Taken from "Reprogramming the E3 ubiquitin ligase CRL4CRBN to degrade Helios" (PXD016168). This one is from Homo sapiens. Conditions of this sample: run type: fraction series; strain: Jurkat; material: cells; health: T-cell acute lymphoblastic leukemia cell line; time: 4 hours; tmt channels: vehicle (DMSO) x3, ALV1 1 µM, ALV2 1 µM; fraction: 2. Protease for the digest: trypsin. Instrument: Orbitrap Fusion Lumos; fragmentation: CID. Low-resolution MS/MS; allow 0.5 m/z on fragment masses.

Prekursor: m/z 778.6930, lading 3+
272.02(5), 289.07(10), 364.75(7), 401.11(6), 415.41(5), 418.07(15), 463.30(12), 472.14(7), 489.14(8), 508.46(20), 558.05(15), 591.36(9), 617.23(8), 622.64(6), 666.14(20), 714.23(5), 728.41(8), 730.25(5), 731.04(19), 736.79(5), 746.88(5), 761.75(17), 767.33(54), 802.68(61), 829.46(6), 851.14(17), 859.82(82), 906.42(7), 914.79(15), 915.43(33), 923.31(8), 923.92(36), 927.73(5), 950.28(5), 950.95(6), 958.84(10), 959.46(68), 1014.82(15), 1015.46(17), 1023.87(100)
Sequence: C(cam)QEAQNGSESEVWTHQSK(tmt)
Confidence: firm
Also possible: n/a
Modifications: carbamidomethylation on C1 and a TMT 6/10/11-plex tag on K18
Calculated mass: 2333.0545 Da
Share of listed intensity explained: 70%
Backbone bonds with an ion: 13 of 17
Protein: Protein SGT1 homolog (SUGT1, Q9Y2Z0)
Residues: 154-171
Species: Homo sapiens
Measured neutral mass: 2333.057 Da
Residues whose order the peaks leave open: C1-Q2, G7-S8, S10-E11, S17-K18
Annotated peaks:
272.02(5) b2-NH3, 289.07(10) b2, 364.75(7) y4^2+, 401.11(6) b3-NH3, 415.41(5) y5^2+, 418.07(15) b3, 463.30(12) y2, 472.14(7) b4-NH3, 489.14(8) b4, 508.46(20) y6^2+, 558.05(15) y7^2+, 591.36(9) y3, 617.23(8) b5, 622.64(6) ?, 666.14(20) y9^2+, 714.23(5) b6-NH3, 728.41(8) y4, 730.25(5) y10^2+, 731.04(19) ?, 736.79(5) ?, 746.88(5) ?, 761.75(17) ?, 767.33(54) ?, 802.68(61) y12^2+, 829.46(6) y5, 851.14(17) ?, 859.82(82) y13^2+, 906.42(7) ?, 914.79(15) ?, 915.43(33) ?, 923.31(8) ?, 923.92(36) y14^2+, 927.73(5) ?, 950.28(5) ?, 950.95(6) ?, 958.84(10) ?, 959.46(68) y15^2+, 1014.82(15) ?, 1015.46(17) y6, 1023.87(100) y16^2+